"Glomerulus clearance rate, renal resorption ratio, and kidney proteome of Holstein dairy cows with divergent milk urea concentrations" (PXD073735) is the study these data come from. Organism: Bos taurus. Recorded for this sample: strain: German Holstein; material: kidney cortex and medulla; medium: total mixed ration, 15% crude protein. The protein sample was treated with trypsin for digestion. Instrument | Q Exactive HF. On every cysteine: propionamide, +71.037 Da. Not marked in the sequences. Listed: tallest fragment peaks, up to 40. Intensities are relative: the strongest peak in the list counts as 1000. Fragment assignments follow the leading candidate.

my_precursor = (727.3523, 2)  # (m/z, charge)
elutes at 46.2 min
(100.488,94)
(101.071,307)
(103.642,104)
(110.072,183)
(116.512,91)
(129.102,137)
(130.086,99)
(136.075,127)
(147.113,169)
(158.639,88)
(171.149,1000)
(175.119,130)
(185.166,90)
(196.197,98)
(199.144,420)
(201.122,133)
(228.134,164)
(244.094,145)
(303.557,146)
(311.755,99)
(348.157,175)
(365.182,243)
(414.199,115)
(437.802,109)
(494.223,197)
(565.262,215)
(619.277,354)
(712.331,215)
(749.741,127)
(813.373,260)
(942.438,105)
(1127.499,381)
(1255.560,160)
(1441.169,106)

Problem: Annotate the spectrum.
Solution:
147.113: y1 +K
365.182: y2 +W[Dioxidation]
494.223: y3 +E
565.262: y4 +A
712.331: y5 +F
813.373: y6 +T
1127.499: y9 +DAQ
1255.560: y10 +Q
199.144: b2 +VV
129.102: y1-H2O
130.086: y1-NH3
348.157: y2-NH3
619.277: y10-H2O++
171.149: a2
228.134: int(VQ)
244.094: int(QD)
414.199: int(VQDA)
101.071: Q immonium

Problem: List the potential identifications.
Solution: VVQDAQTFAEW[Dioxidation]K 0.90

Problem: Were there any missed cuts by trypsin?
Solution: No missed sites.

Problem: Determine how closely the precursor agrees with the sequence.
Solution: The deviation from the calculated m/z of 727.3515 is +1.1 ppm.

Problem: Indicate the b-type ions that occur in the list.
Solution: b2.

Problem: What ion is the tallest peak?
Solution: The identity of the m/z 171.149 peak is a2: the first 2 residues (VV), charge 1+, minus CO.